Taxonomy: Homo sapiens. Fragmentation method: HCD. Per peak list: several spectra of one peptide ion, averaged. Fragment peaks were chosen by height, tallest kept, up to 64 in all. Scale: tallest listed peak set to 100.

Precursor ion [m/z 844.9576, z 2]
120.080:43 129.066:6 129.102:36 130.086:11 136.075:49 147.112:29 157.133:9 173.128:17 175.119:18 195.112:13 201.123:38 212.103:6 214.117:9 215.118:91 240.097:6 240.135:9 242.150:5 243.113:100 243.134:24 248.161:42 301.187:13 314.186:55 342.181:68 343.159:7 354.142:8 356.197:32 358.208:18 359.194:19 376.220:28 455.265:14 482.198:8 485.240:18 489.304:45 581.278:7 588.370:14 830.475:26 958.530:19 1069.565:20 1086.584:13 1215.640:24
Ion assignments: {"342.181": "internal NQV", "489.304": "y(4)", "120.080": "immonium F", "248.161": "y(2)", "129.102": "y(1)-H2O", "147.112": "y(1)", "376.220": "y(3)", "830.475": "y(7)", "1215.640": "y(10)", "1069.565": "y(9)-NH3", "359.194": "y(3)-NH3", "958.530": "y(8)", "358.208": "y(3)-H2O", "455.265": "internal NQVL", "588.370": "y(5)", "1086.584": "y(9)", "130.086": "y(1)-NH3"}
Suggested sequence: GRFLEQQNQVLQTK
Assignment confidence: 99%
PTMs: none
Molecular formula: C73H121N23O23
Theoretical neutral mass: 1687.9006 Da
Share of listed intensity explained: 46%
Cleavages seen: 9 of 13